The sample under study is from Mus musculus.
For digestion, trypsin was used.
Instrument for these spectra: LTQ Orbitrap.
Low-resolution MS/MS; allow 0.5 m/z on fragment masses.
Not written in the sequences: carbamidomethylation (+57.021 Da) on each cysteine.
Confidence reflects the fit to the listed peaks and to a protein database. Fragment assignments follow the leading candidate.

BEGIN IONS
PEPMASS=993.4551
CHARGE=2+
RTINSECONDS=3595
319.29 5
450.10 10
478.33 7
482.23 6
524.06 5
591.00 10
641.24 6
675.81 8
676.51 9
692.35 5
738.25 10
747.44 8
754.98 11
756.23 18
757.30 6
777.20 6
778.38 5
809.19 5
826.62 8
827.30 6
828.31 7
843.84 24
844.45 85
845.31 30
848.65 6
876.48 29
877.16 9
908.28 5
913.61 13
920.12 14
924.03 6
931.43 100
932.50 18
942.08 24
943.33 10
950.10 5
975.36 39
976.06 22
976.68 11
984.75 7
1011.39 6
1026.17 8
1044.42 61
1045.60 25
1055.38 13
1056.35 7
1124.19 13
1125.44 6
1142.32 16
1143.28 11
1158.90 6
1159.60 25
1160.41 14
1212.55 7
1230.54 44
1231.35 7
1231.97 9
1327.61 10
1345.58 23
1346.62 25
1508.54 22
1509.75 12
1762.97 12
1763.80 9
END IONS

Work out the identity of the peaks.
[(482.23, "y4"), (676.51, "y6 +GH"), (747.44, "y7 +A"), (844.45, "y8 +P"), (931.43, "y9 +S"), (1044.42, "y10 +L"), (1159.60, "y11 +D"), (1230.54, "y12 +A"), (1345.58, "y13 +D"), (1508.54, "y14 +Y"), (754.98, "y14++"), (876.48, "y16++ +GW"), (920.12, "y17++ +S"), (478.33, "b4"), (641.24, "b5 +Y"), (756.23, "b6 +D"), (942.08, "b8 +AD"), (1055.38, "b9 +L"), (1142.32, "b10 +S"), (1212.55, "y12-H2O"), (1327.61, "y13-H2O"), (738.25, "b6-H2O"), (809.19, "b7-H2O"), (1125.44, "b10-NH3"), (450.10, "a4"), (757.30, "b6 isotope"), (845.31, "y8 isotope"), (932.50, "y9 isotope"), (1045.60, "y10 isotope"), (1056.35, "b9 isotope"), (1143.28, "b10 isotope"), (1160.41, "y11 isotope"), (1231.35, "y12 isotope")]

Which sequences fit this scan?
FSGWYDADLSPAGHEEAK(+6) - 99%

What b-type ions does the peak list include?
b4, b5, b6, b8, b9 and b10.

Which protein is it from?
Phosphoglycerate mutase 1 (Pgam1, Q9DBJ1), residues 22 to 39.

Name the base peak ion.
The peak at m/z 931.43 is the ion y9, which here means the last 9 residues (SPAGHEEAK), charge 1+.